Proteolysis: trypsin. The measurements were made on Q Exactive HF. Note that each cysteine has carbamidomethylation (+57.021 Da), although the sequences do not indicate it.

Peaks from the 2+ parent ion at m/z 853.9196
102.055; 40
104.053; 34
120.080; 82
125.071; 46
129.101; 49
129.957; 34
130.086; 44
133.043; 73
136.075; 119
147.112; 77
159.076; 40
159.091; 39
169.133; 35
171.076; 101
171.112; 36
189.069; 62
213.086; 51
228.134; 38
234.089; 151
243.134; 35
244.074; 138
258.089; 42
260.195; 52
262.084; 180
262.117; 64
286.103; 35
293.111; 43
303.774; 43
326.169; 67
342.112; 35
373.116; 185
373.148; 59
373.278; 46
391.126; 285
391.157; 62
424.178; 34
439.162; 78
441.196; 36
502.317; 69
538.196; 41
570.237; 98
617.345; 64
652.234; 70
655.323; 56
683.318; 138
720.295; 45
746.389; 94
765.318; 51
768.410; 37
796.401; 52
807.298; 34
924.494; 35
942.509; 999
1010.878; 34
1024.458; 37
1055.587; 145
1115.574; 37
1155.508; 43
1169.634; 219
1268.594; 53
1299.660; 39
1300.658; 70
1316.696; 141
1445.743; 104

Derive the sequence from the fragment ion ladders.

The neutral mass of the precursor (m/z 853.9196, 2+) is 1705.825 Da.

The y-ion series, read from the C-terminus, with a start of 19.018 (water plus a proton):
y1 147.112: +128.094 = K
y2 260.195: +113.083 = L/I
y3 373.278: +113.083 = L/I
y4 502.317: +129.039 = E
y5 617.345: +115.028 = D
y6 746.389: +129.044 = E
y8 942.509: +196.120 = a gap that fits P + V (order open)
y9 1055.587: +113.078 = L/I
y10 1169.634: +114.047 = N
y11 1316.696: +147.062 = F
y12 1445.743: +129.047 = E
From the last y ion to the whole peptide (MH+): 261.09 = a gap that fits C(+57.02) + T, or M(+15.99) + N (order open)

b-ion ladder, read starting at the N-terminus, from a single proton (1.007):
b2 262.084: +261.077 = a gap that fits C(+57.02) + T, or M(+15.99) + N (order open)
b3 391.126: +129.042 = E
b4 538.196: +147.070 = F
b5 652.234: +114.038 = N
b6 765.318: +113.084 = L/I

Result: [gap 261.077]EFNL[gap 196.120]EDELLK, incomplete where a mass is shown. Leu and Ile weigh the same, so both are written L.

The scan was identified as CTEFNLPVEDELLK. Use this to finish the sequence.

The gap of 261.077 is C[Carbamidomethyl]T, calculated 261.078.
The gap of 196.120 is PV, calculated 196.121.
Calculated mass 1705.823 Da; observed 1705.825 Da.

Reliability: high, 99%
Matched peaks: 102.06: Imm-E, 120.08: Imm-F, 129.10: y1-H2O, 130.09: y1-NH3, 133.04: a1, 147.11: y1, 228.13: internal NL, 234.09: a2, 243.13: internal EL, 244.07: b2-H2O, 260.20: y2, 262.08: b2, 262.12: internal FN, 326.17: internal PVE, 373.12: b3-H2O, 373.15: internal EFN-H2O, 373.28: y3, 391.13: b3, 391.16: internal EFN, 441.20: internal PVED, 502.32: y4, 538.20: b4, 570.24: internal PVEDE, 617.35: y5, 652.23: b5, 683.32: internal PVEDEL, 746.39: y6, 765.32: b6, 924.49: y8-H2O, 942.51: y8, 1055.59: y9, 1169.63: y10, 1316.70: y11, 1445.74: y12